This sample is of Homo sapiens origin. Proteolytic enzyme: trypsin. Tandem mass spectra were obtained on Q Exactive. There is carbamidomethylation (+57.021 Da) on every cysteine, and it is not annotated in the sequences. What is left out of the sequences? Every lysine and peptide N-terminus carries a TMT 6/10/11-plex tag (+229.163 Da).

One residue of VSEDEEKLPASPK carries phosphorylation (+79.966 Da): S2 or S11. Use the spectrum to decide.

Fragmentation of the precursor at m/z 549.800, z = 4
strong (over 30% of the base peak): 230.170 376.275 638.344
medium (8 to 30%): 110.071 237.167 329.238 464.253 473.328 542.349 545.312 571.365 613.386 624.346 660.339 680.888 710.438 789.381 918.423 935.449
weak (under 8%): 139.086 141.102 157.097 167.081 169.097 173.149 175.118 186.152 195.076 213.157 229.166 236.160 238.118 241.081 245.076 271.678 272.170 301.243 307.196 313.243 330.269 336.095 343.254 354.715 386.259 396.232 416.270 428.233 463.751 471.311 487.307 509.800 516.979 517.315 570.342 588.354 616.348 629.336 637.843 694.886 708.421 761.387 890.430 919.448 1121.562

The assignment to S11 agrees with b7²⁺ at 638.344, b4 at 660.339 and b5 at 789.381, while the assignment to S2 does not. S11 is the site: VSEDEEKLPAS[+79.9663]PK.

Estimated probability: 99%
Ion assignments: y1 (376.275), y2 (473.328), y2²⁺ (237.167), b1 (329.238), b2 (416.270), b3 (545.312), b4 (660.339), b5 (789.381), b6 (918.423), b7²⁺ (638.344), b8²⁺ (694.886), y3-H3PO4 (542.349), y3-H3PO4²⁺ (271.678), y4-H3PO4 (613.386), y4-H3PO4²⁺ (307.196), y5-H3PO4 (710.438), b7-H2O²⁺ (629.336), a1 (301.243), a3 (517.315), a5 (761.387), a6 (890.430), int. PA-CO (141.102), int. PA (169.097), int. ED (245.076), int. PAS[+79.9663] (336.095), int. EK (487.307), int. EEK (616.348), tag ion (230.170)